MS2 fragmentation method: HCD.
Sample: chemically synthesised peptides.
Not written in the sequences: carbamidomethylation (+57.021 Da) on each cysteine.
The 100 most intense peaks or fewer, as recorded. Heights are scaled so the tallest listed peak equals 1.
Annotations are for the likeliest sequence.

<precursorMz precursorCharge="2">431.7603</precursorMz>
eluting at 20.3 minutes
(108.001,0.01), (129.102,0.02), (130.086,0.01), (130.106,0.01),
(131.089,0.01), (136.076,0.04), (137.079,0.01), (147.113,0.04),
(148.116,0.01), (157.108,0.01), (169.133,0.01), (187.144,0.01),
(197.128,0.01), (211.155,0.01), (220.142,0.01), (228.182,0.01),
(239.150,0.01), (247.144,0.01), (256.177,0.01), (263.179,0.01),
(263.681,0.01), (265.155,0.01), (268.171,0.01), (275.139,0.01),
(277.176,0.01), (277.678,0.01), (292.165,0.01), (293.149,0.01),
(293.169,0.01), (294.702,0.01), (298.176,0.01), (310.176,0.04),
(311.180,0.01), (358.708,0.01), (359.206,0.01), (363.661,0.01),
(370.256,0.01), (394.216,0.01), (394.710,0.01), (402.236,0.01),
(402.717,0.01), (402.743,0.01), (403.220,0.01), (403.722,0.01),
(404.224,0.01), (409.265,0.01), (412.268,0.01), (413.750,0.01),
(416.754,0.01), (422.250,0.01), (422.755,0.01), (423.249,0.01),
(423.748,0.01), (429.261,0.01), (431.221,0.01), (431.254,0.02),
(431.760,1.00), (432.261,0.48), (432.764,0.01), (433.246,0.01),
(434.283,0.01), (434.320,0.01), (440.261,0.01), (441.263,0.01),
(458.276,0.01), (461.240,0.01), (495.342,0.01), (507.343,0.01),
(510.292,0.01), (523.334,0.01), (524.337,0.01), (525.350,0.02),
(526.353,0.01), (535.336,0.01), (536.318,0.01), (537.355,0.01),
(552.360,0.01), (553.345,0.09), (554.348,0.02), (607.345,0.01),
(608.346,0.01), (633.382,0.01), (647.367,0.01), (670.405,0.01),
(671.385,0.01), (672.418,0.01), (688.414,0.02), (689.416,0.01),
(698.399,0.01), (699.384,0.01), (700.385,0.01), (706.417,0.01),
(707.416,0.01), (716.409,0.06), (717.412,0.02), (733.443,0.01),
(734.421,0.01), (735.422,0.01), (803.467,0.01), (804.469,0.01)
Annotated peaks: 147.113 y1, 310.176 y2, 510.292 y4, 607.345 y5, 706.417 y6, 256.177 b2, 440.261 b4, 553.345 b5, 277.176 b5++, 716.409 b6, 358.708 b6++, 129.102 y1-H2O, 130.086 y1-NH3, 292.165 y2-H2O, 293.149 y2-NH3, 239.150 b2-NH3, 422.250 b4-H2O, 535.336 b5-H2O, 536.318 b5-NH3, 268.171 b5-H2O++, 698.399 b6-H2O, 699.384 b6-NH3, 228.182 a2, 412.268 a4, 525.350 a5, 688.414 a6, 422.755 precursor-H2O++, 423.249 precursor-NH3++, 431.760 precursor++, 169.133 int(VP-CO), 197.128 int(VP), 298.176 int(PSI), 461.240 int(PSIY), 136.076 imm. Y, 130.106 y1-H2O isotope, 131.089 y1-NH3 isotope, 137.079 imm. Y isotope, 148.116 y1 isotope, 293.169 y2-H2O isotope, 311.180 y2 isotope, 359.206 b6++ isotope, 423.748 precursor-NH3++ isotope, 432.261 precursor++ isotope, 432.764 precursor++ 2nd isotope, 441.263 b4 isotope, 526.353 a5 isotope, 554.348 b5 isotope, 608.346 y5 isotope, 689.416 a6 isotope, 700.385 b6-NH3 isotope, 707.416 y6 isotope, 717.412 b6 isotope
Call: RVPSIYK, 0.98
Calculated mass: 861.5072 Da | Precursor mass error: -1.4 ppm | Bond coverage: 6 of 6 | Precursor neutral mass: 861.506 Da | Residues the ladder does not order: none